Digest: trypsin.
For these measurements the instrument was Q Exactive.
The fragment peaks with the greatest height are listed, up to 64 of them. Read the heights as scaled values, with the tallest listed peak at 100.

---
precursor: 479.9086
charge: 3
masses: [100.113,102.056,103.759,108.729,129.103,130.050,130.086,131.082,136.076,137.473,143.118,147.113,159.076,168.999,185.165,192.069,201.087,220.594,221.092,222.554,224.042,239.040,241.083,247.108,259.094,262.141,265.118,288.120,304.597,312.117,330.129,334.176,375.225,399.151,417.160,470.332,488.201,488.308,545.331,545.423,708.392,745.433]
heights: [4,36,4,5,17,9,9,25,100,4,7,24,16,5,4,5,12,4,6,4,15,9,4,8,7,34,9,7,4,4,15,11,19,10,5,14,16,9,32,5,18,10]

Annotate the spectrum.
102.056 imm E, 129.103 y_1-H2O, 130.086 y_1-NH3, 131.082 a_2, 136.076 imm Y, 147.113 y_1, 159.076 b_2, 201.087 int AE, 221.092 int YG, 241.083 int EE-H2O, 259.094 int EE, 262.141 y_2, 288.120 b_3, 312.117 int AEE-H2O, 330.129 int AEE, 334.176 int YGL, 375.225 y_3, 399.151 b_4-H2O, 417.160 b_4, 488.201 b_5, 488.308 y_4, 545.331 y_5, 708.392 y_6

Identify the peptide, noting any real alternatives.
SAEEALEYGLIDK, 99%

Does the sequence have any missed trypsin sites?
Zero.